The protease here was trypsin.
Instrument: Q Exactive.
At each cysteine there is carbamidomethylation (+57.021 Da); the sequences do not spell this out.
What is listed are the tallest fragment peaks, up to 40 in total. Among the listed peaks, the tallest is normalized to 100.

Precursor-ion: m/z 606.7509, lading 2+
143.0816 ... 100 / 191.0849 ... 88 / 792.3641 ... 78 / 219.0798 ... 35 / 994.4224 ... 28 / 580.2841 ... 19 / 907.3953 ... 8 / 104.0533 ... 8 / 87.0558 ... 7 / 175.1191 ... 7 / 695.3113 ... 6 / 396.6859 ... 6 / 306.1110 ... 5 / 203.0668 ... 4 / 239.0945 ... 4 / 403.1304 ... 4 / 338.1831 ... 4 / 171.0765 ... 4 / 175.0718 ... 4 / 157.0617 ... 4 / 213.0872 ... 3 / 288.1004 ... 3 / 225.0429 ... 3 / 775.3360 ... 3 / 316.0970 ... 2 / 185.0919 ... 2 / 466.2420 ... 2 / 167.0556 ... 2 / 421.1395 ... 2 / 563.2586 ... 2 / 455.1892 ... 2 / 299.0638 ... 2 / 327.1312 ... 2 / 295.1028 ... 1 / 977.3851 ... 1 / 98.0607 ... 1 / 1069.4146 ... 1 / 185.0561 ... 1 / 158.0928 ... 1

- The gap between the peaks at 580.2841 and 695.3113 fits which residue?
  The peaks are 115.0272 apart, matching aspartate (D) with residue mass 115.0269.

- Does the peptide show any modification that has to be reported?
  No modification to report.

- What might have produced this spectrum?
  SMSDPDNQYR, probability 99%

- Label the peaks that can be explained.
  175.1191 → y1
338.1831 → y2
466.2420 → y3
580.2841 → y4
695.3113 → y5
792.3641 → y6
396.6859 → y6(2+)
907.3953 → y7
994.4224 → y8
219.0798 → b2
306.1110 → b3
421.1395 → b4
158.0928 → y1-17
563.2586 → y4-17
775.3360 → y6-17
288.1004 → b3-18
403.1304 → b4-18
191.0849 → a2
175.0718 → internal SD-28
185.0561 → internal SD-18
185.0919 → internal DP-28
203.0668 → internal SD
213.0872 → internal DP
327.1312 → internal PDN
455.1892 → internal PDNQ
87.0558 → imm(N)
104.0533 → imm(M)

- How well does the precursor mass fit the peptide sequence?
  By calculation the m/z is 606.7511, which means an error of -0.4 ppm.

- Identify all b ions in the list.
  b2, b3 and b4.

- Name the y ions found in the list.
  y1, y2, y3, y4, y5, y6, y7 and y8.